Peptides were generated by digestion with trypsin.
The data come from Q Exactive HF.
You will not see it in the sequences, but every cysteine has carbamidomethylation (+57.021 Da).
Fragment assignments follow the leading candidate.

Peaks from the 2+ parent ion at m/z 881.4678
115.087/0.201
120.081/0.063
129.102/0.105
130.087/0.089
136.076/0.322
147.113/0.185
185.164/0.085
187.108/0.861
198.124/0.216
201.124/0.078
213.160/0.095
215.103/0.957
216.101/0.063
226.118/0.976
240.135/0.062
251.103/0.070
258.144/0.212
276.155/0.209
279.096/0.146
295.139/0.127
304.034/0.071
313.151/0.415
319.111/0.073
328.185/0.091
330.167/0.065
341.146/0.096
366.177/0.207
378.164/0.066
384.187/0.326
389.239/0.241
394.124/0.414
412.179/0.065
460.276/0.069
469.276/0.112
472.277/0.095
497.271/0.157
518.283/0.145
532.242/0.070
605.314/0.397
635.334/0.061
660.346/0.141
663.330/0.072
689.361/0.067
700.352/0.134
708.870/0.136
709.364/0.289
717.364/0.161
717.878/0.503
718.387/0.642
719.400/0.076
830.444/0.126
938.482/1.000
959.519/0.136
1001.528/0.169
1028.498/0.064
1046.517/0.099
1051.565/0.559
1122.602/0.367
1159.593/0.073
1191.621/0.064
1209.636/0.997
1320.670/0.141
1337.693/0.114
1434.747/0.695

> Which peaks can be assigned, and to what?
147.113: y1 +K, 276.155: y2 +E, 389.239: y3 +I, 518.283: y4 +E, 605.314: y5 +S, 938.482: y8 +GYL, 1051.565: y9 +L, 1122.602: y10 +A, 1209.636: y11 +S, 1337.693: y12 +Q, 1434.747: y13 +P, 717.878: y13++, 215.103: b2 +DV, 328.185: b3 +L, 129.102: y1-H2O, 130.087: y1-NH3, 258.144: y2-H2O, 1191.621: y11-H2O, 1320.670: y12-NH3, 660.346: y12-H2O++, 708.870: y13-H2O++, 709.364: y13-NH3++, 187.108: a2, 185.164: int VL-CO, 198.124: int PQ-CO, 201.124: int LS, 213.160: int VL, 226.118: int PQ, 295.139: int PQS-H2O, 313.151: int PQS, 330.167: int LSE, 384.187: int PQSA, 497.271: int PQSAL, 136.076: immonium Y

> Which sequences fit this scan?
DVLPQSALGYLSEIEK - near certain

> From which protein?
2,3-bisphosphoglycerate-independent phosphoglycerate mutase (pgm, A0AAI8ML36), residues 146 to 161.

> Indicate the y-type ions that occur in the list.
y1, y2, y3, y4, y5, y8, y9, y10, y11, y12 and y13.

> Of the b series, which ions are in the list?
b2 and b3.